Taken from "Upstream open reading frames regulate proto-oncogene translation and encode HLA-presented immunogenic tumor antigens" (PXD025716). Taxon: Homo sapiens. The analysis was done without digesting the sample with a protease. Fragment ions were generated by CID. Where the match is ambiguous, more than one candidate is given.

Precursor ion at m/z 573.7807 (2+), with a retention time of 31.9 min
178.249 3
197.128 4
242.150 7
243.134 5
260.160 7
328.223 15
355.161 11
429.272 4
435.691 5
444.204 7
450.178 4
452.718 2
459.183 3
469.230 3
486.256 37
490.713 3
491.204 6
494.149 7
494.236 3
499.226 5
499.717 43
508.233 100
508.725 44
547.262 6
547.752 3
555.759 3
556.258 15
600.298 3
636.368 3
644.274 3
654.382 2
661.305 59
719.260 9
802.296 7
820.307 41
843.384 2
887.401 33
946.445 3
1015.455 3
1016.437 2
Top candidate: FRDQNPEQL, 0.99
Mods: none
Explained intensity: 64%
Bonds covered: 5 of 8
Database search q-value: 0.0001
Protein match: Protein timeless homolog (TIMELESS, Q9UNS1)
Position in protein: 226-234
Organism: Homo sapiens
Identified fragments: b8++ (508.23) | b5 (661.31) | b8-NH3++ (499.72) | y4 (486.26) | b7 (887.40) | PEQ internal (355.16) | b7++ (444.20) | y2 (260.16) | y2-H2O (242.15) | b4 (547.26) | b8-H2O++ (499.23) | y2-NH3 (243.13) | b7-NH3++ (435.69) | b8 (1015.46) | y5 (600.30) | y4-NH3 (469.23) | b5-NH3 (644.27) | y7 (843.38)